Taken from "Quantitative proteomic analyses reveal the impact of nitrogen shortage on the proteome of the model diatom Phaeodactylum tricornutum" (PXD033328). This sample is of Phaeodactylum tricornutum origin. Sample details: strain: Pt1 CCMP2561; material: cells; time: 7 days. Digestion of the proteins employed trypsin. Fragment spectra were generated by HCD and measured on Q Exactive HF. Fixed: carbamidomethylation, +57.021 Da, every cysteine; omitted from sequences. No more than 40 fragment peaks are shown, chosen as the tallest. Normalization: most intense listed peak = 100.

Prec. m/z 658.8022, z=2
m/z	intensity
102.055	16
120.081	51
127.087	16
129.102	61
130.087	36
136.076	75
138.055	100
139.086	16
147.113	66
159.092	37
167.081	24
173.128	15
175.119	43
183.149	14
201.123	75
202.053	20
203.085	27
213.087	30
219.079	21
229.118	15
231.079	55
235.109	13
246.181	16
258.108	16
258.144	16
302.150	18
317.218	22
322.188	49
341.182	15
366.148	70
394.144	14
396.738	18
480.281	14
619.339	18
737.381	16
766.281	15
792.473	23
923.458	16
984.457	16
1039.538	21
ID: [Acetyl]-MGYWDAAYAVK - high
Calculated mass: 1315.5907 Da
Error: -0.7 ppm
Share of listed intensity explained: 46%
Protein: Ribulose bisphosphate carboxylase large chain (rbcL, Q9TK52)
Protein positions: 26-36
Observed mass: 1315.590 Da
Peak annotations: 136.08 [imm. Y], 366.15 [a3], 147.11 [y1], 129.10 [y1-H2O], 231.08 [b2], 159.09 [imm. W], 130.09 [y1-NH3], 203.09 [a2], 317.22 [y3], 246.18 [y2], 923.46 [y8], 258.11 [int(DAA)], 737.38 [y7], 766.28 [b6], 480.28 [y4], 394.14 [b3]